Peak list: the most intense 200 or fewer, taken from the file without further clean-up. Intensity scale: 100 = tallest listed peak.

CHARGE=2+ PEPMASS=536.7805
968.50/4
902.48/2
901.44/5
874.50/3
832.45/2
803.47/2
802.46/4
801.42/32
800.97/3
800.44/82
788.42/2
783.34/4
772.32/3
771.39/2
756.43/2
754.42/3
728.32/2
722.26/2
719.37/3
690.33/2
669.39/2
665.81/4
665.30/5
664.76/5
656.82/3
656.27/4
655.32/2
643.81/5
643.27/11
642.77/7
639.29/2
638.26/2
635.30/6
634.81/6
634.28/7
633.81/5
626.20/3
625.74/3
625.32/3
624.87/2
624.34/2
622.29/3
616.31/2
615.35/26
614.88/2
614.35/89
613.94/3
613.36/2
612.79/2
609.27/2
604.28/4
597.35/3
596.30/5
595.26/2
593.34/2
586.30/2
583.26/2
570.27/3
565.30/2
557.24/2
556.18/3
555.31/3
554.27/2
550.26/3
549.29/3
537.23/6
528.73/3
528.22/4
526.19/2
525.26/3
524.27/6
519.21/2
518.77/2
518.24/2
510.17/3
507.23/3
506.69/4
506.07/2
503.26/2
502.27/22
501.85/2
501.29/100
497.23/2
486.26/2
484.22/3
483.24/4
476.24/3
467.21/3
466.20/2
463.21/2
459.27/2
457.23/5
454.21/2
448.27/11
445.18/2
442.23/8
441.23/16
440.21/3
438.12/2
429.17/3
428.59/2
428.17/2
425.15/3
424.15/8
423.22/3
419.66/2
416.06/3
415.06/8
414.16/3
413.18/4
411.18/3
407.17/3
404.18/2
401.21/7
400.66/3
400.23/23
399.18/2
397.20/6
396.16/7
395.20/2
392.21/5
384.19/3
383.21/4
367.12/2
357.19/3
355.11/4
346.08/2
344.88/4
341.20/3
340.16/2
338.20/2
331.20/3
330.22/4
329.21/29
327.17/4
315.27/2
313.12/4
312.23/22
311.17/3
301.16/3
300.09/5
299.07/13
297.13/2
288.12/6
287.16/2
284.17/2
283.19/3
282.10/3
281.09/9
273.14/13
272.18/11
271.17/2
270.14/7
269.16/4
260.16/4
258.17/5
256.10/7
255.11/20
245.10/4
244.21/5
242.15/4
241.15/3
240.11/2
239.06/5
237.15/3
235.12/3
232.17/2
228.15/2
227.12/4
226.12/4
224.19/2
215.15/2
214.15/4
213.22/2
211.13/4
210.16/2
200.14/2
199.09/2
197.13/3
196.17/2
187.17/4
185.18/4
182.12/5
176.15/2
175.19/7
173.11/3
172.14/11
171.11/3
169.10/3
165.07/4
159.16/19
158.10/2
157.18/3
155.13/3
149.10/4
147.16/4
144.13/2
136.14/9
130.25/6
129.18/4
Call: NGTWITAPGR (confident, 99%)
Molecular formula: C47H73N15O14
Mass error: +0.3 ppm
Bond coverage: 8 of 9
Protein: 4-alpha-glucanotransferase (Tery_1296, Q116E8)
Protein positions: 318-327
Order not shown by the fragments: N1-G2
Assignments: 175.19 y1 +R, 232.17 y2 +G, 329.21 y3 +P, 400.23 y4 +A, 501.29 y5 +T, 614.35 y6 +I, 800.44 y7 +W, 172.14 b2 +NG, 273.14 b3 +T, 312.23 y3-NH3, 255.11 b3-H2O, 441.23 b4-H2O, 144.13 a2, 159.16 Imm-W

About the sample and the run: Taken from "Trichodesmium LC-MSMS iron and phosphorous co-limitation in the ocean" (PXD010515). Source organism: Trichodesmium erythraeum IMS101. Experimental condition: strain: IMS101. Protease: trypsin. The experiment used Orbitrap Fusion as its mass spectrometer. Expect fragment mass errors of up to 0.5 m/z.